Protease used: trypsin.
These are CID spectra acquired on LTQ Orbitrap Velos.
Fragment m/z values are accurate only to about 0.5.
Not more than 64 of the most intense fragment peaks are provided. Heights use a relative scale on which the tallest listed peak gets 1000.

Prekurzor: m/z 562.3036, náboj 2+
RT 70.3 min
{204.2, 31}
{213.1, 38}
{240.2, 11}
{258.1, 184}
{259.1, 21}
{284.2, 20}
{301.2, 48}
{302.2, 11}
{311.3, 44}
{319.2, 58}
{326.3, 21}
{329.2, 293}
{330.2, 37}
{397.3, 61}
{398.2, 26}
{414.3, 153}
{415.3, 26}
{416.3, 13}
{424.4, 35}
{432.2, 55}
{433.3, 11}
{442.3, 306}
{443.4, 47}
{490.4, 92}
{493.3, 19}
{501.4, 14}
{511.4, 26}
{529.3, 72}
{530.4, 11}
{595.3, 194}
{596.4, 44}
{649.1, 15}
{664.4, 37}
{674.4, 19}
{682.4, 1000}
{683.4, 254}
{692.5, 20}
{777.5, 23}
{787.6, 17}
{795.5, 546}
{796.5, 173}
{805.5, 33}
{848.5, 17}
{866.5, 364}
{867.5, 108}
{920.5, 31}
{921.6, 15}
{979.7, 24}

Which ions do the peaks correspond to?
m/z 204.2: y(2)
m/z 319.2: y(3)
m/z 432.2: y(4)
m/z 595.3: y(5)
m/z 682.4: y(6)
m/z 795.5: y(7)
m/z 866.5: y(8)
m/z 979.7: y(9)
m/z 490.4: y(9)++
m/z 258.1: b(3)
m/z 329.2: b(4)
m/z 442.3: b(5)
m/z 529.3: b(6)
m/z 805.5: b(8)
m/z 920.5: b(9)
m/z 240.2: b(3)-H2O
m/z 311.3: b(4)-H2O
m/z 424.4: b(5)-H2O
m/z 511.4: b(6)-H2O
m/z 674.4: b(7)-H2O
m/z 414.3: y(4)-H2O or a(5)
m/z 433.3: y(4) isotope
m/z 443.4: b(5) isotope
m/z 530.4: b(6) isotope
m/z 596.4: y(5) isotope
m/z 683.4: y(6) isotope
m/z 796.5: y(7) isotope
m/z 867.5: y(8) isotope
m/z 921.6: b(9) isotope

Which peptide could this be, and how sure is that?
* SGLAISYLDGK (confident, 99%)

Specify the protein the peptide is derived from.
ATP-dependent 6-phosphofructokinase (pfkA, Q601D3, Mesomycoplasma hyopneumoniae), residues 282 to 292.

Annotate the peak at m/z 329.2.
m/z 329.2 corresponds to b(4), i.e. the first 4 residues (SGLA), charge 1+.

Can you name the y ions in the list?
y2, y3, y4, y5, y6, y7, y8 and y9.

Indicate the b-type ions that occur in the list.
b3, b4, b5, b6, b8 and b9.